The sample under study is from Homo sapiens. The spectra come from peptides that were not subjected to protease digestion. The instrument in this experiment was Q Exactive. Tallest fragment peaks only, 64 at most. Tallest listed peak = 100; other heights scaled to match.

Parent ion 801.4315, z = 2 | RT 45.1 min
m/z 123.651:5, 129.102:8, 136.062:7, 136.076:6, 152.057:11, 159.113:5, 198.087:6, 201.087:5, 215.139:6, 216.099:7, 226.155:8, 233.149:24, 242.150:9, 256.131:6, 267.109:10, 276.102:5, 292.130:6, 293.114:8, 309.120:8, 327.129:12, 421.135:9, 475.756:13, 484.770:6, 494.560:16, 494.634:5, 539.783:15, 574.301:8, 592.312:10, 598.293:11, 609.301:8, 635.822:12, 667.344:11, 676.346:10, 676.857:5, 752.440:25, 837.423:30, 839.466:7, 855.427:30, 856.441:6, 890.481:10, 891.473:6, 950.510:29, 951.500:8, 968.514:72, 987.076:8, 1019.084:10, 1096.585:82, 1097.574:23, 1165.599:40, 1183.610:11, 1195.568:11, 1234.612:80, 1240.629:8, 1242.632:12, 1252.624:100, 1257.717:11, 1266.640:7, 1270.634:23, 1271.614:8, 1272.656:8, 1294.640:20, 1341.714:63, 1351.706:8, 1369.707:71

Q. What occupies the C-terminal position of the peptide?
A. T = threonine.

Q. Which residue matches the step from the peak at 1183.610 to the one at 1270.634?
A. The observed gap, 87.024, agrees with the residue mass of serine (S), 87.032.

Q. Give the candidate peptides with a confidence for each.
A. {"ESQPRSGLLQSSVIT": "high"}

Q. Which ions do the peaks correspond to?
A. SQ-H2O internal = 198.087, y2-H2O = 215.139, SQ internal = 216.099, y2 = 233.149, LQ internal = 242.150, b3-H2O = 327.129, b9-H2O(2+) = 475.756, b9(2+) = 484.770, b10-H2O(2+) = 539.783, b11(2+) = 592.312, b5 = 598.293, b12(2+) = 635.822, b13-H2O(2+) = 676.346, b8-H2O = 837.423, b8 = 855.427, b9-H2O = 950.510, b9-NH3 = 951.500, b9 = 968.514, b10 = 1096.585, b11-H2O = 1165.599, b11 = 1183.610, b12-H2O = 1252.624, y12 = 1257.717, b12 = 1270.634, a13 = 1341.714, b13-H2O = 1351.706, b13 = 1369.707

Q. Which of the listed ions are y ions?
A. y2 and y12.

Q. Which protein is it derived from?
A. Serine incorporator 1 (SERINC1, Q9NRX5), residues 254 to 268.

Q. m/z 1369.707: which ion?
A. At m/z 1369.707 the ion is b13, which denotes the first 13 residues (ESQPRSGLLQSSV), charge 1+.

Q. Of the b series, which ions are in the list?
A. b5, b8, b9, b10, b11, b12 and b13.